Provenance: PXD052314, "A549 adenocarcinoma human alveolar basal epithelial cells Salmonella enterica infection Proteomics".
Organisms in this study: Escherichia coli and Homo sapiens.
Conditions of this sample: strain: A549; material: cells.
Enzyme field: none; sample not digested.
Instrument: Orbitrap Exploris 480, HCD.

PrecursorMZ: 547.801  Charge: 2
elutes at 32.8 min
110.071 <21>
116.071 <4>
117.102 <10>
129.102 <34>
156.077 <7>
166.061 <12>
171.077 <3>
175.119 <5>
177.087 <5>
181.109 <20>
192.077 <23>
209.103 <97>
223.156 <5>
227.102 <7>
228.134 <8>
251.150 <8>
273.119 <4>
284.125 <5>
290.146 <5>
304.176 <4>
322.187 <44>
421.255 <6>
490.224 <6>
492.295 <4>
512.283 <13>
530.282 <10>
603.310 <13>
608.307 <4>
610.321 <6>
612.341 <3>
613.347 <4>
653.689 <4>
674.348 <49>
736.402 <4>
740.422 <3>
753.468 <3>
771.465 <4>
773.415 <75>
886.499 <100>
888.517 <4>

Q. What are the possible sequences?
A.
* AHLVALAERD [secure, 99%]

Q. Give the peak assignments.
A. 886.499 -> y8, 209.103 -> b2, 773.415 -> y7, 674.348 -> y6, 322.187 -> b3, 110.071 -> H immonium, 181.109 -> a2, 603.310 -> y5, 512.283 -> y9++, 251.150 -> int(HL), 490.224 -> y4, 421.255 -> b4, 223.156 -> int(HL-CO), 290.146 -> y2, 492.295 -> b5, 273.119 -> y2-NH3, 304.176 -> b3-H2O

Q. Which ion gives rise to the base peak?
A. m/z 886.499 represents y8, namely the last 8 residues (LVALAERD), charge 1+.

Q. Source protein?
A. Proteasome subunit alpha type-6 (PSMA6, P60900, Homo sapiens), residues 237 to 246.

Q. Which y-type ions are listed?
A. y2, y4, y5, y6, y7, y8 and y9.